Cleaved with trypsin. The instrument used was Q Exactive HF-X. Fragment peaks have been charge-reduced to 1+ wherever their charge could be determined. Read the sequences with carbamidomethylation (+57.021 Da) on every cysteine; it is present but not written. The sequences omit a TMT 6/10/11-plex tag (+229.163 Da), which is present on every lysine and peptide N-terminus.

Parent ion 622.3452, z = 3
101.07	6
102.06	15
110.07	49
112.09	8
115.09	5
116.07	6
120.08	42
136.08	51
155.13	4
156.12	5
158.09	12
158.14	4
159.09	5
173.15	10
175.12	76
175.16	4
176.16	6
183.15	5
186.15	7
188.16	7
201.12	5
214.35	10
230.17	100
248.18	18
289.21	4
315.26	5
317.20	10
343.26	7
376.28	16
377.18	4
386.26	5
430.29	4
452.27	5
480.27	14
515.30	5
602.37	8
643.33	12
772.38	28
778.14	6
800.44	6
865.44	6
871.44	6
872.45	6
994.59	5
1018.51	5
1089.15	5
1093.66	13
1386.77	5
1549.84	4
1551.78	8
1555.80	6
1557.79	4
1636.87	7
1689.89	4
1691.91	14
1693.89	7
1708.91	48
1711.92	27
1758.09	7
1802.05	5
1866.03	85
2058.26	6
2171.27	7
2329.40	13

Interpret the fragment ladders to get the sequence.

With a charge of 3+, the precursor at m/z 622.3452 amounts to 1864.014 Da as a neutral molecule.

The y-ion series, read from the C-terminus, with a start of 19.018 (water plus a proton):
y1 175.12: +156.10 = R
y3 377.18: +202.06 = perhaps A + M, or D + S (order unknown)
y 994.59: +617.41 = a gap (residues unknown)
y 1093.66: +99.07 = V
From the last y ion up to MH+: 771.36 = a gap (residues unknown)

b ions, from the N-terminus, starting at a proton (1.007):
b1 317.20: +316.19 = S with the terminal +229.16
b2 480.27: +163.07 = Y
b3 643.33: +163.06 = Y
b4 772.38: +129.05 = E
b5 871.44: +99.06 = V
b6 1018.51: +147.07 = F

Given the precursor mass, the b ion at 1018.51 and the y ion at 377.18 break bonds that are 470.34 apart: perhaps K(+229.16) + L/I (order unknown)

Putting the steps together: SYYEVF[gap 470.34][gap 202.06]R. This is not a full sequence.

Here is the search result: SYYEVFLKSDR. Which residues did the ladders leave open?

LK(+229.16) accounts for the 470.34 gap (calc. 470.342).
SD accounts for the 202.06 gap (calc. 202.059).
Total: 1864.014 Da calculated, 1864.014 Da from the precursor.

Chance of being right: 99%
Ion assignments:
  102.06 imm. E
  112.09 imm. R-NH3
  120.08 imm. F
  136.08 imm. Y
  158.09 y1-NH3
  175.12 y1
  230.17 cleaved tag
  289.21 a1
  317.20 b1
  377.18 y3
  452.27 a2
  480.27 b2
  643.33 b3
  772.38 b4
  871.44 b5
  872.45 b5 isotope
  994.59 y6
  1018.51 b6
  1093.66 y7